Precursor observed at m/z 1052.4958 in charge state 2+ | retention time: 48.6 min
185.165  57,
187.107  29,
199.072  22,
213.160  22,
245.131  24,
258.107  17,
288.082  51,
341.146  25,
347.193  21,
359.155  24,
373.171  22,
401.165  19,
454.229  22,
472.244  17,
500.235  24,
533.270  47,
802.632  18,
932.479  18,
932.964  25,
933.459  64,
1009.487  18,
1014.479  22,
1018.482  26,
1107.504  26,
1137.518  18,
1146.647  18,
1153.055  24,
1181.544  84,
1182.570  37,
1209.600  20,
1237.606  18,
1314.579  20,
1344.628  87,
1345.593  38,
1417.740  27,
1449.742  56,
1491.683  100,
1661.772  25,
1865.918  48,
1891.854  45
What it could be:
1) VIN[Deamidated]DGLFYYEQDLWAEK (confident)
Modifications: deamidation on N3; Chemical formula: C99H138N20O31; Precursor error: -3.2 ppm; Intensity explained: 48%; Protein's organism: Homo sapiens; Residues the ladder does not order: V1-I2, N3-D4, E10-L13, A15-K17
Identified fragments: 1491.683 (y11), 1344.628 (y10), 1181.544 (y9), 185.165 (a2), 288.082 (int(N[Deamidated]DG)), 533.270 (y4), 1891.854 (y15), 1018.482 (y8), 1661.772 (y13), 500.235 (b5), 213.160 (b2), 347.193 (y3), 401.165 (int(IN[Deamidated]DG)), 472.244 (a5), 258.107 (int(EQ))

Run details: Organism of origin: Homo sapiens. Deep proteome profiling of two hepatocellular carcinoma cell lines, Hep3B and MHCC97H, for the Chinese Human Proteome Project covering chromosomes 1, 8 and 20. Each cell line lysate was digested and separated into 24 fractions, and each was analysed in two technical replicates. Experimental condition: run type: fraction series; strain: Hep3B; material: cells; health: hepatocellular carcinoma; method: Q Exactive, data-dependent LC-MS/MS; fraction: fraction 5. Fragmentation method: HCD.